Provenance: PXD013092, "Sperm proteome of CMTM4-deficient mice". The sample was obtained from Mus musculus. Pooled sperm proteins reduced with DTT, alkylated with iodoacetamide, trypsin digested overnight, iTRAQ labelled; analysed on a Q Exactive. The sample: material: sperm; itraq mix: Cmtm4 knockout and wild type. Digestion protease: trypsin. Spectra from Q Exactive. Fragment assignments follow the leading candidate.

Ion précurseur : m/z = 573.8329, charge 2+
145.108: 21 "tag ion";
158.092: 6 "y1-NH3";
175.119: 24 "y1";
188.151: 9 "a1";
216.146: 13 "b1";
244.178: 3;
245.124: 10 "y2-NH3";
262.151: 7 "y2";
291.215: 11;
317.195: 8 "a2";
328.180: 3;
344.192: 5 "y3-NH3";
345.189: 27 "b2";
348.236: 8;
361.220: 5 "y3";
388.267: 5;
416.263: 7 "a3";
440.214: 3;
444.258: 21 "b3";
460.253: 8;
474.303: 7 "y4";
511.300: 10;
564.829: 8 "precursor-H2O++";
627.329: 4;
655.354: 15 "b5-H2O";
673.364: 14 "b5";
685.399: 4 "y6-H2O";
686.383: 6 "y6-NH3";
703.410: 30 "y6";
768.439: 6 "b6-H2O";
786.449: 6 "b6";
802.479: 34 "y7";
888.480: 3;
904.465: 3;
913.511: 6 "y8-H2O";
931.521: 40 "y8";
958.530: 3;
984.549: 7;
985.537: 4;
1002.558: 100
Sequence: [+144.1021]-AEVQTLVSR, 0.99
PTMs: an iTRAQ 4-plex tag on the N-terminus | Calculated monoisotopic mass: 1145.6526 Da | Precursor mass error: -1.2 ppm | Matched intensity: 66% | Bonds covered: 7 of 8 | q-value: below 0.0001 | Protein match: Choline dehydrogenase, mitochondrial (Chdh, Q8BJ64) | Location: 258-266